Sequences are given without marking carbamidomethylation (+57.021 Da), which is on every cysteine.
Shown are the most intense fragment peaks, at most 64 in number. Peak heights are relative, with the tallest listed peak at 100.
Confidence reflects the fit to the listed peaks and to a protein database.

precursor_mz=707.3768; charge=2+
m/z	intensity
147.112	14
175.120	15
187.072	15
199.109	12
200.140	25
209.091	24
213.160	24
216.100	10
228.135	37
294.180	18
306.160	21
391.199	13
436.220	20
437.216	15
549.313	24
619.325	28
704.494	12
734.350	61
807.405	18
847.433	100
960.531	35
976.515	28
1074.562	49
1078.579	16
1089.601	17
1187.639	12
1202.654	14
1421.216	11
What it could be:
1) EPINIIDALEMR, 99%
Molecular formula: C61H104N16O20S
Error: +4.0 ppm
Share of listed intensity explained: 66%
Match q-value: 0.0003
Neutral mass: 1412.739 Da
Specificity: one end was not made by the enzyme
Stretches of unproven order: E1-P2, A8-E10
Assignments: 175.120 is y1 +R | 306.160 is y2 +M | 619.325 is y5 +ALE | 734.350 is y6 +D | 847.433 is y7 +I | 960.531 is y8 +I | 1074.562 is y9 +N | 1187.639 is y10 +I | 209.091 is b2-18 | 436.220 is b4-18 | 199.109 is a2 | 187.072 is internal DA | 200.140 is internal IN-28 | 228.135 is internal IN

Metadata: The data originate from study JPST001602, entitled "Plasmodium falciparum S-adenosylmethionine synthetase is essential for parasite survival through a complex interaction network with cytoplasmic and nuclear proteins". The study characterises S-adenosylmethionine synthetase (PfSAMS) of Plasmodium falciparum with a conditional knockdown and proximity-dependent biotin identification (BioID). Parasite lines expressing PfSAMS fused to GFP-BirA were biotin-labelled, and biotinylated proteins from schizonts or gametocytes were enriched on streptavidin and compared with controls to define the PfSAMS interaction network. The sample: organism: Plasmodium falciparum; strain: NF54; extract: streptavidin pull-down of biotinylated proteins; method: nanoLC-MS/MS Orbitrap Exploris 480 DDA positive mode. enzyme=trypsin. The data were collected using HCD fragmentation.